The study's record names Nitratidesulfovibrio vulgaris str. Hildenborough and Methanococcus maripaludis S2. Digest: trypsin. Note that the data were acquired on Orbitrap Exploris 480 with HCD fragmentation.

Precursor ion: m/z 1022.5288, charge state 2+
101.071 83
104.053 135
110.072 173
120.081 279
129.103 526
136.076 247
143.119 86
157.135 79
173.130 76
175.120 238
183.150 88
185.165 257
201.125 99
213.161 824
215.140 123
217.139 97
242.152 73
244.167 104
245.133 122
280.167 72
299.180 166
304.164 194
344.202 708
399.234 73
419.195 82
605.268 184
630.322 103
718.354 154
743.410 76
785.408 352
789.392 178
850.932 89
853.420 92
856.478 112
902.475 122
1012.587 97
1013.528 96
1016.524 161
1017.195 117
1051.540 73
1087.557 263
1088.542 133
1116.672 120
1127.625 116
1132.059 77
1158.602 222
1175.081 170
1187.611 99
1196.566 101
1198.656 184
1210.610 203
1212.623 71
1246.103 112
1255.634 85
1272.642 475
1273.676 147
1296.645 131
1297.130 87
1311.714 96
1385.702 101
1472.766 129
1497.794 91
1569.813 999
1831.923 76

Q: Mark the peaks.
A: y1 at 175.120, y2 at 304.164, y3 at 419.195, y4 at 605.268, y5 at 718.354, y6 at 789.392, y7 at 902.475, y8 at 1016.524, y9 at 1087.557, y10 at 1158.602, y11 at 1272.642, y13 at 1472.766, y14 at 1569.813, y14²⁺ at 785.408, y15²⁺ at 850.932, b2 at 213.161, b3 at 344.202, y11-NH3 at 1255.634, a2 at 185.165, precursor-H2O²⁺ at 1013.528, int(SI-CO) at 173.130, int(SI) at 201.125, immonium M at 104.053

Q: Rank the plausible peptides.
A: IVMMPSINAANLALWDER
Chance of being right: 99%

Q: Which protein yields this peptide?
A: Glycosyl transferase, group 1/2 family protein (DVU_2993, Q726W3, Nitratidesulfovibrio vulgaris), residues 594 to 611.

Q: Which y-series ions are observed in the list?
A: y1, y2, y3, y4, y5, y6, y7, y8, y9, y10, y11, y13, y14 and y15.

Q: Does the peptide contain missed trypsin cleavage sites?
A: No.

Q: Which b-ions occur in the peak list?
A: b2 and b3.